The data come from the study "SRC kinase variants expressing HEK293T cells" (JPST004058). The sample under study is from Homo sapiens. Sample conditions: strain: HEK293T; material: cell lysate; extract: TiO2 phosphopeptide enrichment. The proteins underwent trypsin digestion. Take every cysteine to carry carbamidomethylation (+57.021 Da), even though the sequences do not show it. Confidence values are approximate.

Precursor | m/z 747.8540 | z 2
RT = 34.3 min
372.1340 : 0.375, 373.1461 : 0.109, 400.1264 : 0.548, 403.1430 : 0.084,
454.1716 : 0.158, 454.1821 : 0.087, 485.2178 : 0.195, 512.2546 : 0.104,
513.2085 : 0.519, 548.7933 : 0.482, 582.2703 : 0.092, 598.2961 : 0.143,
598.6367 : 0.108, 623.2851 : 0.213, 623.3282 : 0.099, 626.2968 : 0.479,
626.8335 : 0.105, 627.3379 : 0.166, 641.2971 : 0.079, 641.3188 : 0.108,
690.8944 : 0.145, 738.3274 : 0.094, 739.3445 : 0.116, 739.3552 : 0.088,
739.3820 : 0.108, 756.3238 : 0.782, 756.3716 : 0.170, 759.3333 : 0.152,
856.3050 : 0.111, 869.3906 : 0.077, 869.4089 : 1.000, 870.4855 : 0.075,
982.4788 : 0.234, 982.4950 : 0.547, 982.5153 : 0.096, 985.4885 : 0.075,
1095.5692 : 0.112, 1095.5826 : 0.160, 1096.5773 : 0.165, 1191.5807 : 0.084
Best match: Y[+79.9663]GVIILDEAHER (0.99)
Molecular formula: C63H100N17O23P
Calculated monoisotopic mass: 1493.6916 Da
Precursor error: +1.3 ppm
Share of listed intensity explained: 65%
Protein match: ATP-dependent RNA helicase DHX15 (DHX15, O43143)
Protein positions: 254-265
Taxon: Homo sapiens
Measured neutral mass: 1493.693 Da
Residues whose order the peaks leave open: Y1-V3, A9-R12
Peak assignments: a3 372.1340, b3 400.1264, a4 485.2178, y4 512.2546, b4 513.2085, a5 598.2961, y5-H2O 623.2851, b5 626.2968, y5 641.2971, y6-H2O 738.3274, p-NH3++ 739.3445, b6 739.3820, y6 756.3238, y7 869.4089, y8 982.4950, y9 1095.5826, y9 isotope 1096.5773